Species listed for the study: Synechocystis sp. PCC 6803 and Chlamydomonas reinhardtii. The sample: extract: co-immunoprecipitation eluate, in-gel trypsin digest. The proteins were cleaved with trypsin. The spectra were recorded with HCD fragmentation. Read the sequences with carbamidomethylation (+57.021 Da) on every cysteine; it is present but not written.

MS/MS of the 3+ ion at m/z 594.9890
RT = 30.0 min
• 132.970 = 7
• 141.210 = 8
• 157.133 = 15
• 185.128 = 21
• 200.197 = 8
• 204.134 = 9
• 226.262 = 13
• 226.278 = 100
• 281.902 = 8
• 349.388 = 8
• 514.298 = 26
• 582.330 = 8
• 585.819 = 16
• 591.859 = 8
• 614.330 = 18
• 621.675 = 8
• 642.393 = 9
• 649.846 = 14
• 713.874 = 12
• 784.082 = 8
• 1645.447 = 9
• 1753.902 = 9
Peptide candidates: {"LAATGAAGPM[Oxidation]GQVKPAAAGK": "90%"}
Mods: oxidation on M10 | Molecular formula: C76H131N23O24S | Theoretical neutral mass: 1781.9458 Da | Precursor error: -0.4 ppm | Share of listed intensity explained: 44% | Bond coverage: 8 of 19 | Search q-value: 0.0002 | Residues whose order the peaks leave open: L1-A2, A3-T4, G5-A6, P9-V13, P15-A18, G19-K20
Peak assignments:
157.13,a2
185.13,b2
204.13,y2
514.30,y6
582.33,y13-CH4SO²⁺
585.82,y12²⁺
614.33,y13²⁺
642.39,y7
649.85,y14²⁺
713.87,y16²⁺